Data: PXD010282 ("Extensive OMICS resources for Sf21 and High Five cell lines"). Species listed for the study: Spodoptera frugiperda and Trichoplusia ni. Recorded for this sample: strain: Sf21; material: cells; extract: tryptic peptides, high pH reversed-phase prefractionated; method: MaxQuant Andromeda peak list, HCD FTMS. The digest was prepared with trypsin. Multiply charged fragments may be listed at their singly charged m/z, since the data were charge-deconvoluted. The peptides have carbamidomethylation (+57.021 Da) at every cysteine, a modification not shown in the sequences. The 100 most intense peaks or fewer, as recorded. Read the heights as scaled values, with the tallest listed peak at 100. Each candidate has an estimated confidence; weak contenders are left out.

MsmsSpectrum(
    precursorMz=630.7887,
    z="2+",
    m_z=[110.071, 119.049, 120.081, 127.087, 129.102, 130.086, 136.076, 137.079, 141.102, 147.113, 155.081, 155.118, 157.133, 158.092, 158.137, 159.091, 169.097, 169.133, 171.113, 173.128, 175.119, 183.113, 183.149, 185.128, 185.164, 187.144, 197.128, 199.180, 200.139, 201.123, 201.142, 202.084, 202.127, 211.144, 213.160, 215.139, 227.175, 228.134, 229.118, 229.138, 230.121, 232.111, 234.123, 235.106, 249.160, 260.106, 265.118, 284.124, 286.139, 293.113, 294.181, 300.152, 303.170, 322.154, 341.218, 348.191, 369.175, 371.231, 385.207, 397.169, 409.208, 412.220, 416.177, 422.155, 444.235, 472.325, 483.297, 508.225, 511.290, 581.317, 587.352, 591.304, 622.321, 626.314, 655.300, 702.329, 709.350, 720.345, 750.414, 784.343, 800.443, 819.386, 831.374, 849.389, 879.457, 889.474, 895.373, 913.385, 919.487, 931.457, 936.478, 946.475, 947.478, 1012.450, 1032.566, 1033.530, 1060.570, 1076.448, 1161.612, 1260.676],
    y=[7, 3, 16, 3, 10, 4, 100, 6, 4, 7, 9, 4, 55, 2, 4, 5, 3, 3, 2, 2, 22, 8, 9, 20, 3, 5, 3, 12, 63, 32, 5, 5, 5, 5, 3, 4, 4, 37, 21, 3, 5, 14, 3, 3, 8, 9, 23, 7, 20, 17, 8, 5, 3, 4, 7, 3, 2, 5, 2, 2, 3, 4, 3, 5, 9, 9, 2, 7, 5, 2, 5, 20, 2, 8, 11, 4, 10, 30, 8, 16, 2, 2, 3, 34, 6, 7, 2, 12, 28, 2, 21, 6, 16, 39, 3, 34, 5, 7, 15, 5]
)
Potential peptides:
1. ALYEEFWM(ox)R (very likely)
Molecular formula: C59H81N13O16S | Calculated monoisotopic mass: 1259.5645 Da | Precursor error: -1.3 ppm | Matched intensity: 39% | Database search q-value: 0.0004 | Precursor neutral mass: 1259.563 Da | Termini: one end was not made by the enzyme | Residues the ladder does not order: A1-L2, F6-W7
Explained peaks:
  175.12 y1
  322.15 y2
  655.30 y4
  784.34 y5
  913.39 y6
  1076.45 y7
  185.13 b2
  348.19 b3
  158.09 y1-NH3
  444.24 y3-CH4SO
  591.30 y4-CH4SO
  720.35 y5-CH4SO
  849.39 y6-CH4SO
  895.37 y6-H2O
  1012.45 y7-CH4SO
  157.13 a2
  422.16 internal YEE
  120.08 Imm-F
  136.08 Imm-Y
  159.09 Imm-W
  137.08 Imm-Y isotope
  158.14 a2 isotope